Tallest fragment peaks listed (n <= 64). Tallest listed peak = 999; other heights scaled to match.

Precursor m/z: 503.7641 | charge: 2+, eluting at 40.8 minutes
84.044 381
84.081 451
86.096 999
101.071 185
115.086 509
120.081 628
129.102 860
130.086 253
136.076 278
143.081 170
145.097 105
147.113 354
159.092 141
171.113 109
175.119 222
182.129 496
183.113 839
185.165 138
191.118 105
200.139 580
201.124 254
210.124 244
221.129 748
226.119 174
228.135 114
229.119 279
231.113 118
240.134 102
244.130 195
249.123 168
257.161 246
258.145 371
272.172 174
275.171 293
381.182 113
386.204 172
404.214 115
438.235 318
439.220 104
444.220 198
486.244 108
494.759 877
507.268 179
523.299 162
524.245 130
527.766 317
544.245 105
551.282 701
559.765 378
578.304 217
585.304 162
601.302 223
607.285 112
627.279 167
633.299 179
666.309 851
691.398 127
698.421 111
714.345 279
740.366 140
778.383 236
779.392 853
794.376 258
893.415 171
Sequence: QVLDFEQK, 99%
Theoretical neutral mass: 1005.5131 Da
Precursor error: +0.5 ppm
Explained intensity: 56%
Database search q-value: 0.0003
Protein: Uncharacterized protein (KIW84_074098, A0A9D4VSV0)
Position in protein: 1262-1269
Protein's organism: Pisum sativum
Precursor neutral mass: 1005.514 Da
Order not shown by the fragments: Q1-V2
Peak assignments:
147.113: y1+
275.171: y2+
404.214: y3+
551.282: y4+
666.309: y5+
779.392: y6+
228.135: b2+
129.102: y1-H2O+
130.086: y1-NH3+
257.161: y2-H2O+
258.145: y2-NH3+
386.204: y3-H2O+
210.124: b2-H2O+
438.235: b4-H2O+
439.220: b4-NH3+
585.304: b5-H2O+
714.345: b6-H2O+
101.071: a1+
200.139: a2+
494.759: prec-H2O++
201.124: int(LD-CO)
229.119: int(LD)
84.044: imm(E-H2O)
84.081: imm(K-NH3)
86.096: imm(L/I)
120.081: imm(F)

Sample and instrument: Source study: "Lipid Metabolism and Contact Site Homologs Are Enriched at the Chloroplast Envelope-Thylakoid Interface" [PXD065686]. Source species: Lathyrus oleraceus. Recorded for this sample: material: chloroplast membrane fraction; extract: sucrose gradient membrane fraction, in-gel tryptic digest. Proteolysis was carried out with trypsin. Recorded on Orbitrap Eclipse.